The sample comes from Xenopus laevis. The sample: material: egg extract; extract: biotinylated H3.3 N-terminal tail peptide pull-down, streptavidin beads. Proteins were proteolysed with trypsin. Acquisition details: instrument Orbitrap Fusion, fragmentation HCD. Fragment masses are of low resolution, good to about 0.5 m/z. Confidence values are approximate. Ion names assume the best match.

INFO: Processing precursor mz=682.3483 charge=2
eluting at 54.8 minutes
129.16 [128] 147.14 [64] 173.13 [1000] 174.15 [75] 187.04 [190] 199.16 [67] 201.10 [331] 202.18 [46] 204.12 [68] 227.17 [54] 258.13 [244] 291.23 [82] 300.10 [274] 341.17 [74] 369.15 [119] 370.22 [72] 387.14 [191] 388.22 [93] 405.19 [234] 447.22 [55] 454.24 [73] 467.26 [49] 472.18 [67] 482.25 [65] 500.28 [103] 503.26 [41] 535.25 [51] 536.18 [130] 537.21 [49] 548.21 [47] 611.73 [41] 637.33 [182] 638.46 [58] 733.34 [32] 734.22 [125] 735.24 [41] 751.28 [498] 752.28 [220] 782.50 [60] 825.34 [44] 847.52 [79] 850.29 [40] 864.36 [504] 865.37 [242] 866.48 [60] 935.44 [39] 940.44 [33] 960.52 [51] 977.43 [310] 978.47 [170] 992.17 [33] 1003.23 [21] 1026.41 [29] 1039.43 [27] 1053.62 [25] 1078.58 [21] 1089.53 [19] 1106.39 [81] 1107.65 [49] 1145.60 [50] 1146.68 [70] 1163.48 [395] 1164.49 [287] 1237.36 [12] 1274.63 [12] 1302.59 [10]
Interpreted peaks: 147.14 is y1 +K | 204.12 is y2 +G | 291.23 is y3 +S | 405.19 is y4 +N | 536.18 is y5 +M | 637.33 is y6 +T | 751.28 is y7 +N | 864.36 is y8 +I | 977.43 is y9 +L | 1106.39 is y10 +E | 1163.48 is y11 +G | 201.10 is b2 +SL | 258.13 is b3 +G | 387.14 is b4 +E | 500.28 is b5 +L | 129.16 is y1-H2O | 187.04 is y2-NH3 | 733.34 is y7-H2O | 734.22 is y7-NH3 | 960.52 is y9-NH3 | 1089.53 is y10-NH3 | 1145.60 is y11-H2O | 369.15 is b4-H2O | 482.25 is b5-H2O | 173.13 is a2 | 472.18 is a5 | 537.21 is y5 iso1 | 638.46 is y6 iso1 | 735.24 is y7-NH3 iso1 | 752.28 is y7 iso1 | 865.37 is y8 iso1 | 978.47 is y9 iso1 | 1164.49 is y11 iso1
Putative peptide: SLGELINTMNSGK
Confidence in the match: high, 99%
Formula: C56H98N16O21S | Explained intensity: 78% | Bond coverage: 11 of 12 | Species: Xenopus laevis | Precursor neutral mass: 1362.682 Da